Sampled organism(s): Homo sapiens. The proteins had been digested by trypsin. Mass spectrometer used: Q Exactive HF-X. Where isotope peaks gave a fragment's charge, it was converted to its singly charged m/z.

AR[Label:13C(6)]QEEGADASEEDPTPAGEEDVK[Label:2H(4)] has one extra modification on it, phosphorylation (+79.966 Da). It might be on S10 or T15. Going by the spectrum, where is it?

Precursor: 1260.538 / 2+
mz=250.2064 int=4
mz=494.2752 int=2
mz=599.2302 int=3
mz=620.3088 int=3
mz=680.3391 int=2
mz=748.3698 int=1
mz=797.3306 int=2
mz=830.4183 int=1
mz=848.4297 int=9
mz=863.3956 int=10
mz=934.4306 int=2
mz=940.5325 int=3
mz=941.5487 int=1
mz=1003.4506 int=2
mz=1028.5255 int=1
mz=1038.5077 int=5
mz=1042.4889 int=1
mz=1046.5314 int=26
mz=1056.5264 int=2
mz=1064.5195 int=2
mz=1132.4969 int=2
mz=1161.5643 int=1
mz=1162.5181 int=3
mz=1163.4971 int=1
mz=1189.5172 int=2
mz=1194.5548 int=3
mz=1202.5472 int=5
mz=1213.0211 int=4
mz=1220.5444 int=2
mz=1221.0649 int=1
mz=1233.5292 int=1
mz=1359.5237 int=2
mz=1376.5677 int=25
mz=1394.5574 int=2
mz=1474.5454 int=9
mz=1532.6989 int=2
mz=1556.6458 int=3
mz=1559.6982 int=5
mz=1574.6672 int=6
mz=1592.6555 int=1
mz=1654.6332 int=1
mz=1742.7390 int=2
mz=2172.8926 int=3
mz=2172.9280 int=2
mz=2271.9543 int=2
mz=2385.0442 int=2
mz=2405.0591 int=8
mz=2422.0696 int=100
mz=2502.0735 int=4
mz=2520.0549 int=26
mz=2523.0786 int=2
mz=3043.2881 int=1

Modification at S10 explains y10 at 1046.5314, b12 at 1359.5237 and b13 at 1474.5454; modification at T15 does not. The modification is placed on S10, which gives AR[Label:13C(6)]QEEGADAS[Phospho]EEDPTPAGEEDVK[Label:2H(4)].

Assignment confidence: 99%
Identified fragments: 250.2064 (y2); 494.2752 (y4); 599.2302 (internal-PAGEED); 620.3088 (b5); 680.3391 (y6); 748.3698 (b7); 830.4183 (y8-18); 848.4297 (y8); 863.3956 (b8); 934.4306 (b9); 1003.4506 (b10-98); 1028.5255 (y10-18); 1046.5314 (y10); 1132.4969 (b11-98); 1161.5643 (y11); 1359.5237 (b12); 1376.5677 (b13-98); 1474.5454 (b13); 1559.6982 (y15-98); 1574.6672 (b15-98); 1654.6332 (b15-18); 1742.7390 (b17-98); 2172.8926 (b21-98); 2271.9543 (b22-98); 2520.0549 (p)